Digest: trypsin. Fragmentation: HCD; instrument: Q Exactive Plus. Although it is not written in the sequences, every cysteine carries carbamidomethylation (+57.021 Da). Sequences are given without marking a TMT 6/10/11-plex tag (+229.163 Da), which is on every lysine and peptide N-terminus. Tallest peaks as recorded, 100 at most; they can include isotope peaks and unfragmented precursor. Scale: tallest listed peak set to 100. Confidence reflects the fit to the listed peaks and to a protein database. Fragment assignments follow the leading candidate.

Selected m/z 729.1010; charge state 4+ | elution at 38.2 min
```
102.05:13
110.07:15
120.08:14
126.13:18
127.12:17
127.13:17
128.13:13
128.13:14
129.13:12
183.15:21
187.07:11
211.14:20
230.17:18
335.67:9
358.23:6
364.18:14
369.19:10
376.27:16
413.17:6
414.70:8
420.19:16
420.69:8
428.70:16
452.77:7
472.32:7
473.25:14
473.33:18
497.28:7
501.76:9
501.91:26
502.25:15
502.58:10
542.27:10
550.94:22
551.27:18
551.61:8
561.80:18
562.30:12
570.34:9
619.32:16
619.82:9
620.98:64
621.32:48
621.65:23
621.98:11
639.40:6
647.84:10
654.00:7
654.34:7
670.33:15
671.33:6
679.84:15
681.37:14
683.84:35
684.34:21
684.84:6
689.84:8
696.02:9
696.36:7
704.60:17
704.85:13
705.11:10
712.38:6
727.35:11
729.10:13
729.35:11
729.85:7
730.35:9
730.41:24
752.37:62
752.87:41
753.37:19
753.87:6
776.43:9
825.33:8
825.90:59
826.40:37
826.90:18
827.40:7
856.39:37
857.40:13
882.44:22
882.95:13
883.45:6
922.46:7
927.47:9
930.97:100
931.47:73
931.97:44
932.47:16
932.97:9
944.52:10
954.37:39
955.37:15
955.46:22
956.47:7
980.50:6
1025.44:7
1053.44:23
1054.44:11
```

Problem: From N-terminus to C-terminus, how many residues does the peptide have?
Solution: Residue count: 20.

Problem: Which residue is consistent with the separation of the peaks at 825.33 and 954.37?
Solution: Gap 129.04: glutamate (E), residue mass 129.04.

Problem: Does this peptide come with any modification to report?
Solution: Yes, list phosphorylation on S3.

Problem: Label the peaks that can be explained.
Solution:
mz,ion
102.05,imm(E)
110.07,imm(H)
120.08,imm(F)
126.13,tag reporter
127.12,tag reporter
127.13,tag reporter
128.13,tag reporter
128.13,tag reporter
129.13,tag reporter
183.15,internal PL-CO
187.07,internal GE
211.14,internal PL
230.17,cleaved tag
358.23,b1
376.27,y1
473.25,b2
497.28,y6 2+
501.91,y10 3+
502.25,y10 3+ M+1
502.58,y10 3+ M+2
542.27,b3-H3PO4
550.94,y11 3+
551.27,y11 3+ M+1
551.61,y11 3+ M+2
561.80,y7 2+
562.30,y7 2+ M+1
619.32,y8 2+
619.82,y8 2+ M+1
620.98,y13 3+
621.32,y13 3+ M+1
621.65,y13 3+ M+2
621.98,y13 3+ M+3
654.00,y14 3+
654.34,y14 3+ M+1
670.33,b4-H3PO4
671.33,b4-H3PO4 M+1
683.84,y9 2+
684.34,y9 2+ M+1
684.84,y9 2+ M+2
704.60,precursor-H3PO4 4+
704.85,precursor-H3PO4 4+ M+1
705.11,precursor-H3PO4 4+ M+2
727.35,b5-H3PO4
729.10,precursor 4+
729.35,precursor 4+ M+1
752.37,y10 2+
752.87,y10 2+ M+1
753.37,y10 2+ M+2
753.87,y10 2+ M+3
825.33,b5
825.90,y11 2+
826.40,y11 2+ M+1
826.90,y11 2+ M+2
827.40,y11 2+ M+3
856.39,b6-H3PO4
857.40,b6-H3PO4 M+1
882.44,y12 2+
882.95,y12 2+ M+1
883.45,y12 2+ M+2
922.46,y13-NH3 2+
930.97,y13 2+
931.47,y13 2+ M+1
931.97,y13 2+ M+2
932.47,y13 2+ M+3
954.37,b6
955.37,b6 M+1
955.46,b7-H3PO4
956.47,b7-H3PO4 M+1
980.50,y14 2+
1025.44,a7
1053.44,b7
1054.44,b7 M+1

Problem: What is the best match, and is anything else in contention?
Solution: QDS[Phospho]QGEVPLFHEDENAFREK
Est. probability: 0.99

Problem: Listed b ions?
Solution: b1, b2, b5, b6 and b7.

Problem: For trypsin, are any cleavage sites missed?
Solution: 1, after R18.